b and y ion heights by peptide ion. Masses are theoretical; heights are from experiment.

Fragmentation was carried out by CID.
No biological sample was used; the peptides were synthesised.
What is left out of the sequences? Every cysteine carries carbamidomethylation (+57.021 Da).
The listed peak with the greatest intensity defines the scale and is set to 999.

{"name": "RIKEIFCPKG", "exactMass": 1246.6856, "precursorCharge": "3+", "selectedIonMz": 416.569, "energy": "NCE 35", "ms2": [[135.600, 10, "b2++"], [199.647, 40, "b3++"], [204.134, 90, "y2+"], [231.112, 80, "y4++"], [264.169, 160, "b4++"], [270.192, 150, "b2+"], [301.187, 380, "y3+"], [304.647, 90, "y5++"], [320.711, 380, "b5++"], [361.189, 80, "y6++"], [394.245, 170, "b6++"], [398.287, 999, "b3+"], [425.710, 20, "y7++"], [461.218, 420, "y4+"], [474.260, 290, "b7++"], [489.758, 30, "y8++"], [522.787, 170, "b8++"], [527.330, 260, "b4+"], [546.299, 30, "y9++"], [586.834, 60, "b9++"], [608.286, 609, "y5+"], [640.414, 90, "b5+"], [721.370, 100, "y6+"], [787.482, 10, "b6+"], [850.413, 20, "y7+"]]}

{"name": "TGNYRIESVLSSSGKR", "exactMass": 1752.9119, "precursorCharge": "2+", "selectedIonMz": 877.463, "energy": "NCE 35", "ms2": [[273.119, 37, "b3+"], [303.214, 25, "y2+"], [360.235, 25, "y3+"], [417.246, 25, "y8++"], [436.183, 50, "b4+"], [447.267, 50, "y4+"], [510.759, 12, "b9++"], [525.283, 12, "y10++"], [534.299, 75, "y5+"], [592.284, 200, "b5+"], [610.817, 25, "b11++"], [621.331, 150, "y6+"], [654.333, 12, "b12++"], [659.875, 50, "y12++"], [697.849, 12, "b13++"], [705.368, 62, "b6+"], [726.360, 62, "b14++"], [734.416, 275, "y7+"], [741.407, 137, "y13++"], [790.407, 175, "b15++"], [798.429, 187, "y14++"], [826.939, 100, "y15++"], [833.484, 150, "y8+"], [834.410, 649, "b7+"], [920.516, 762, "y9+"], [921.442, 237, "b8+"], [1020.511, 125, "b9+"], [1049.559, 400, "y10+"], [1133.595, 187, "b10+"], [1162.643, 437, "y11+"], [1220.627, 75, "b11+"], [1307.659, 62, "b12+"], [1394.691, 62, "b13+"], [1451.713, 112, "b14+"], [1579.807, 999, "b15+"]]}

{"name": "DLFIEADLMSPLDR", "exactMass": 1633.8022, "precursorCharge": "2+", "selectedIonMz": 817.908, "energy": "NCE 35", "ms2": [[290.146, 10, "y2+"], [376.187, 70, "b3+"], [489.271, 70, "b4+"], [500.283, 619, "y4+"], [509.255, 10, "y9++"], [573.777, 20, "y10++"], [587.315, 999, "y5+"], [618.313, 70, "b5+"], [630.319, 20, "y11++"], [689.350, 130, "b6+"], [703.853, 70, "y12++"], [718.355, 390, "y6+"], [760.395, 80, "y13++"], [804.377, 140, "b7+"], [831.439, 130, "y7+"], [917.461, 310, "b8+"], [946.466, 130, "y8+"], [1017.503, 120, "y9+"], [1048.502, 719, "b9+"], [1135.534, 460, "b10+"], [1146.546, 120, "y10+"], [1259.630, 40, "y11+"], [1345.671, 20, "b12+"], [1460.698, 50, "b13+"]]}

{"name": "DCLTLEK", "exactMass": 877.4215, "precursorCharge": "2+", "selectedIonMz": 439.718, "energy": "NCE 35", "ms2": [[147.113, 60, "y1+"], [276.065, 500, "b2+"], [382.205, 70, "y6++"], [389.149, 190, "b3+"], [490.197, 450, "b4+"], [603.281, 999, "b5+"], [732.323, 90, "b6+"]]}

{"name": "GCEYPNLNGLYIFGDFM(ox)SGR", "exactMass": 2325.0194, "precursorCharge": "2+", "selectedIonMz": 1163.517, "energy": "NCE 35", "ms2": [[466.208, 74, "y4+"], [510.165, 74, "b4+"], [604.774, 37, "y10++"], [613.276, 296, "y5+"], [721.261, 111, "b6+"], [728.303, 74, "y6+"], [785.325, 629, "y7+"], [803.390, 37, "y14++"], [834.345, 148, "b7+"], [908.938, 666, "y16++"], [932.393, 999, "y8+"], [948.388, 148, "b8+"], [990.470, 666, "y17++"], [1005.409, 185, "b9+"], [1045.477, 740, "y9+"], [1054.991, 111, "y18++"], [1118.494, 333, "b10+"], [1208.541, 814, "y10+"], [1281.557, 222, "b11+"], [1321.625, 111, "y11+"], [1378.646, 555, "y12+"], [1394.641, 333, "b12+"], [1492.689, 444, "y13+"], [1541.709, 222, "b13+"], [1598.731, 37, "b14+"], [1605.773, 259, "y14+"], [1713.758, 111, "b15+"], [1816.869, 407, "y16+"]]}

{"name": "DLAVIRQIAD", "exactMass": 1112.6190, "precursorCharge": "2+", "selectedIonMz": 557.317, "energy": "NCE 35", "ms2": [[205.082, 100, "y2+"], [229.118, 50, "b2+"], [300.155, 110, "b3+"], [399.224, 140, "b4+"], [443.261, 30, "y8++"], [446.225, 40, "y4+"], [455.279, 250, "b8++"], [490.798, 999, "b9++"], [499.803, 50, "y9++"], [512.308, 100, "b5+"], [602.326, 110, "y5+"], [668.409, 30, "b6+"], [715.410, 260, "y6+"], [796.468, 80, "b7+"], [814.478, 90, "y7+"], [885.515, 70, "y8+"], [909.552, 330, "b8+"], [980.589, 20, "b9+"]]}

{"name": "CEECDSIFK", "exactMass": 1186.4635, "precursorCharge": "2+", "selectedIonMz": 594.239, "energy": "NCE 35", "ms2": [[247.652, 20, "y4++"], [290.081, 250, "b2+"], [294.181, 280, "y2+"], [305.166, 10, "y5++"], [385.181, 40, "y6++"], [407.265, 110, "y3+"], [419.123, 260, "b3+"], [449.702, 60, "y7++"], [494.297, 370, "y4+"], [514.224, 30, "y8++"], [579.154, 270, "b4+"], [609.324, 290, "y5+"], [694.181, 210, "b5+"], [769.355, 539, "y6+"], [781.213, 40, "b6+"], [894.297, 120, "b7+"], [898.398, 999, "y7+"], [1027.440, 80, "y8+"], [1041.365, 120, "b8+"]]}

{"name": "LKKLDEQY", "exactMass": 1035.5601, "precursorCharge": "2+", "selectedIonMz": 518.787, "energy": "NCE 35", "ms2": [[182.081, 281, "y1+"], [242.186, 281, "b2+"], [299.700, 22, "b5++"], [310.140, 191, "y2+"], [364.221, 34, "b6++"], [370.281, 90, "b3+"], [398.198, 22, "y6++"], [428.250, 999, "b7++"], [439.182, 123, "y3+"], [462.245, 292, "y7++"], [483.365, 292, "b4+"], [554.209, 56, "y4+"], [598.392, 842, "b5+"], [667.293, 90, "y5+"], [727.435, 438, "b6+"], [795.388, 943, "y6+"], [855.493, 393, "b7+"], [923.483, 79, "y7+"]]}

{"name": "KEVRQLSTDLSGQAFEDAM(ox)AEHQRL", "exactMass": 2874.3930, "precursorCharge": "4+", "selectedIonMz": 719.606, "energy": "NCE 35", "ms2": [[277.164, 33, "y4++"], [288.203, 33, "y2+"], [377.204, 33, "y6++"], [416.262, 111, "y3+"], [421.248, 55, "b7++"], [450.721, 22, "y7++"], [454.875, 67, "y11+++"], [471.772, 33, "b8++"], [478.554, 22, "y12+++"], [486.240, 122, "y8++"], [505.270, 11, "b14+++"], [513.314, 44, "b4+"], [521.240, 289, "y13+++"], [529.285, 500, "b9++"], [540.247, 22, "y14+++"], [543.753, 55, "y9++"], [553.320, 178, "y4+"], [554.293, 67, "b15+++"], [569.258, 22, "y15+++"], [585.828, 200, "b10++"], [597.307, 22, "b16+++"], [606.953, 44, "y16+++"], [608.275, 55, "y10++"], [629.344, 178, "b11++"], [635.650, 11, "b17+++"], [641.373, 33, "b5+"], [645.295, 55, "y17+++"], [657.854, 55, "b12++"], [659.329, 22, "b18+++"], [678.978, 22, "y18+++"], [681.809, 200, "y11++"], [682.363, 355, "y5+"], [707.988, 11, "y19+++"], [708.341, 22, "b19+++"], [721.884, 22, "b13++"], [732.020, 11, "b20+++"], [745.683, 11, "y20+++"], [753.400, 166, "y6+"], [754.457, 122, "b6+"], [757.402, 244, "b14++"], [775.034, 11, "b21+++"], [781.357, 133, "y13++"], [788.369, 33, "y21+++"], [809.868, 377, "y14++"], [830.936, 44, "b15++"], [840.403, 44, "y22+++"], [841.489, 67, "b7+"], [853.384, 999, "y15++"], [863.406, 33, "b23+++"], [873.426, 233, "y23+++"], [895.458, 155, "b16++"], [900.436, 78, "y7+"], [909.926, 444, "y16++"], [915.440, 11, "b24+++"], [942.537, 22, "b8+"], [952.971, 155, "b17++"], [967.439, 166, "y17++"], [971.473, 67, "y8+"], [988.490, 55, "b18++"], [1017.963, 144, "y18++"], [1057.564, 67, "b9+"], [1061.479, 89, "y19++"], [1062.007, 44, "b19++"], [1086.500, 55, "y9+"], [1097.526, 33, "b20++"], [1162.047, 22, "b21++"], [1170.648, 44, "b10+"], [1215.542, 33, "y10+"], [1257.680, 11, "b11+"], [1314.701, 11, "b12+"], [1362.611, 22, "y11+"]]}

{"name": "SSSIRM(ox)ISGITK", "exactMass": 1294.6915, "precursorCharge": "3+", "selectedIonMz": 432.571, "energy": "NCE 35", "ms2": [[147.113, 55, "y1+"], [175.071, 125, "b2+"], [339.666, 28, "b6++"], [383.212, 28, "y7++"], [396.208, 42, "b7++"], [418.266, 83, "y4+"], [461.263, 97, "y8++"], [505.298, 111, "y5+"], [517.805, 166, "y9++"], [561.321, 999, "y10++"], [604.837, 139, "y11++"], [618.382, 28, "y6+"]]}

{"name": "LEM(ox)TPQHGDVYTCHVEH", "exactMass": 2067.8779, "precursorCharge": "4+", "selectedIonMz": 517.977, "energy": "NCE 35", "ms2": [[243.134, 70, "b2+"], [384.188, 10, "y3+"], [391.666, 20, "y6++"], [451.860, 20, "y11+++"], [473.198, 30, "y7++"], [491.217, 20, "b4+"], [522.732, 50, "y8++"], [526.897, 80, "y13+++"], [560.579, 180, "y14+++"], [562.756, 20, "b10++"], [588.270, 80, "b5+"], [608.756, 40, "y10++"], [609.591, 999, "y15+++"], [638.610, 30, "b16+++"], [652.605, 60, "y16+++"], [677.286, 60, "y11++"], [681.277, 20, "y5+"], [782.325, 30, "y6+"], [789.841, 110, "y13++"], [840.365, 60, "y14++"]]}